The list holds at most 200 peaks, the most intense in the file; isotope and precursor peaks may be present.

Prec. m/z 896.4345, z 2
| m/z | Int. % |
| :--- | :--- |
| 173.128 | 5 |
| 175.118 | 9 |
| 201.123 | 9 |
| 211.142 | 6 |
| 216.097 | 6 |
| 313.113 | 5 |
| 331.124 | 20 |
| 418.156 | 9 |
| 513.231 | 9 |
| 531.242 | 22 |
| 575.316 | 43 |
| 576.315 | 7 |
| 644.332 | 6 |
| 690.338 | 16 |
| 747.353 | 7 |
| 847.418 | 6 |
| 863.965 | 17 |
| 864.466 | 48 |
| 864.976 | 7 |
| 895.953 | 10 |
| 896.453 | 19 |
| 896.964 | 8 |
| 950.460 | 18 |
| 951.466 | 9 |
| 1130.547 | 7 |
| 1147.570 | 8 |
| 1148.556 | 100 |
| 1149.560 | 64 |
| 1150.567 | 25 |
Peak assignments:
y1 +R 175.118
y5 575.316
y6 +N(deam) 690.338
y8 +PY 950.460
y10 +PT 1148.556
b2 +LS 201.123
b5 +SQD 531.242
b6 +I 644.332
y10-H2O 1130.547
b5-H2O 513.231
a2 173.128
internal-IP 211.142
internal-SQ 216.097
internal-SQD-H2O 313.113
internal-SQD 331.124
internal-SSQD 418.156
y5 iso1 576.315
y8 iso1 951.466
y10 iso1 1149.560
y10 iso2 1150.567
Proposed peptides: {"LSSQDIPTPYN(deam)GTLER": "90%"}
Chemical formula: C77H122N20O29
Calculated monoisotopic mass: 1790.8687 Da
Precursor error: -7.9 ppm
Share of listed intensity explained: 75%
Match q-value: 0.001
Measured neutral mass: 1790.854 Da

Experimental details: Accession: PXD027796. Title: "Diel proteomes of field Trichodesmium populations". Experimental condition: organism: Trichodesmium; material: colonies of mixed morphology; setting: open ocean surface, subtropical Atlantic; extract: SDS protein extract, tryptic digest. Protease: trypsin. Which instrument? Q Exactive HF.